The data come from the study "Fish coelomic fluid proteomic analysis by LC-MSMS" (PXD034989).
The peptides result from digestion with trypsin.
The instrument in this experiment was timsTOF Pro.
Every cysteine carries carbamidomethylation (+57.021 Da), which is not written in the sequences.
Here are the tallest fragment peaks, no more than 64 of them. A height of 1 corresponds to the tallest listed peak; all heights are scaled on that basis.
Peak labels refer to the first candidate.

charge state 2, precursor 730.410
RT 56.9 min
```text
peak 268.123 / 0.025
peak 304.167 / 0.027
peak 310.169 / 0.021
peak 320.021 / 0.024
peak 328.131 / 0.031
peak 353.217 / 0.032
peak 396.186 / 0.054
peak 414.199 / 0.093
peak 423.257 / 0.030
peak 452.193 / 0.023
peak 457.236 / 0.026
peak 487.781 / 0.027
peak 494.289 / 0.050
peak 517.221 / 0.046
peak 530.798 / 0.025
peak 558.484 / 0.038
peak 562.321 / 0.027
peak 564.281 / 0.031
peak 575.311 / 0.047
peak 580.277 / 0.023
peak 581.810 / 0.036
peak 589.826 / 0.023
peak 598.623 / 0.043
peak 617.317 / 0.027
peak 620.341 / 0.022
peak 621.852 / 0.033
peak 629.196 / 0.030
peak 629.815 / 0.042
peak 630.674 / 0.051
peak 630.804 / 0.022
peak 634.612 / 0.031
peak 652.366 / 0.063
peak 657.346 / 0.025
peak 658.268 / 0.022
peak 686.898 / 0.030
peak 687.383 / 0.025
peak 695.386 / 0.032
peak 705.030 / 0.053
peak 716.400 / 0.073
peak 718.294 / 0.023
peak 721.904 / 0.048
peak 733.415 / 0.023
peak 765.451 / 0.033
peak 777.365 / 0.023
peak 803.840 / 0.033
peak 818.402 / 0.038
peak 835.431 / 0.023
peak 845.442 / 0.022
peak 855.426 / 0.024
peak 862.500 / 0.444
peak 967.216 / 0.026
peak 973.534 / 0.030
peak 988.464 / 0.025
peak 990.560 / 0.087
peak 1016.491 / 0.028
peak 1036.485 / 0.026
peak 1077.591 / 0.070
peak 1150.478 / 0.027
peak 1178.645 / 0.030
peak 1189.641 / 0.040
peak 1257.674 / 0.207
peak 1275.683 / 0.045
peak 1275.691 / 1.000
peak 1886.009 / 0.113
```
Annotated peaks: 414.20 [int(PTSQ)] | 423.26 [y3] | 589.83 [y11++] | 652.37 [y6] | 721.90 [precursor-NH3++] | 765.45 [y7] | 862.50 [y8] | 973.53 [y9-NH3] | 990.56 [y9] | 1077.59 [y10] | 1178.65 [y11] | 1257.67 [y12-H2O] | 1275.69 [y12]
Peptide call: ALPTSQPLASAYIK [99%]
PTMs: none; Calculated mass: 1458.8082 Da; Cleavages seen: 8 of 13; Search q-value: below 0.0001; Residues whose order the peaks leave open: A1-L2, A9-A11, Y12-K14